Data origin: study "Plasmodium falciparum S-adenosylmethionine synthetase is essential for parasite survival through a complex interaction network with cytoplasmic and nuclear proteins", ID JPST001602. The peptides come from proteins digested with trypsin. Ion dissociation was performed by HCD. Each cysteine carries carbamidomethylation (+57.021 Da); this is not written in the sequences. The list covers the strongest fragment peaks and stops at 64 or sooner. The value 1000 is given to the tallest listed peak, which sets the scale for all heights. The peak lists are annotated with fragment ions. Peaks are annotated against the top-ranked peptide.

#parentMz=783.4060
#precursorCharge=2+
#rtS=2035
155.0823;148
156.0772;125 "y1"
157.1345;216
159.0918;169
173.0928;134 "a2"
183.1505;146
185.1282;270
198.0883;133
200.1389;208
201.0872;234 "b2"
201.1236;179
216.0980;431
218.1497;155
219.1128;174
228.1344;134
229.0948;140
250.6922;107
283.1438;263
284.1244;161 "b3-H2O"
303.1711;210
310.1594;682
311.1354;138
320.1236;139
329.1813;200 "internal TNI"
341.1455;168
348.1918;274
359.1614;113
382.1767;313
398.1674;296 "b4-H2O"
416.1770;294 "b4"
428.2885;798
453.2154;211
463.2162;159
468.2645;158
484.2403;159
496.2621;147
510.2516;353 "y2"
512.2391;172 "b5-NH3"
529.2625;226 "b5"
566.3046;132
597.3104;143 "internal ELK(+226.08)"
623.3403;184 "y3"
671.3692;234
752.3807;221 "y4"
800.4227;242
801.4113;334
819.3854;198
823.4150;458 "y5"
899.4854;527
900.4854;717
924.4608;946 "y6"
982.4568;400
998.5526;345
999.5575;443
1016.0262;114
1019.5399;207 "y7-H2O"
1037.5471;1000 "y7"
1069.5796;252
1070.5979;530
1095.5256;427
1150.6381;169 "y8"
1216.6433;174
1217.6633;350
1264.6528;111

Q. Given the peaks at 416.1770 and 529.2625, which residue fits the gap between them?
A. A difference of 113.0855 is observed; it matches leucine or isoleucine (L/I), residue mass 113.0841.

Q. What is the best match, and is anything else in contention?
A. EATNILTAELK(+226.08)H
Confidence in the match: probable
Not ruled out: none in contention

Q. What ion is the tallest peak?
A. At m/z 1037.5471: y7, corresponding to the last 7 residues (LTAELKH), charge 1+.

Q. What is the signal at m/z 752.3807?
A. m/z 752.3807 is y4: the last 4 residues (ELKH), charge 1+.

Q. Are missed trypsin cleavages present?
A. Missed sites: 0.

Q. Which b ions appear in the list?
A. b2, b4 and b5.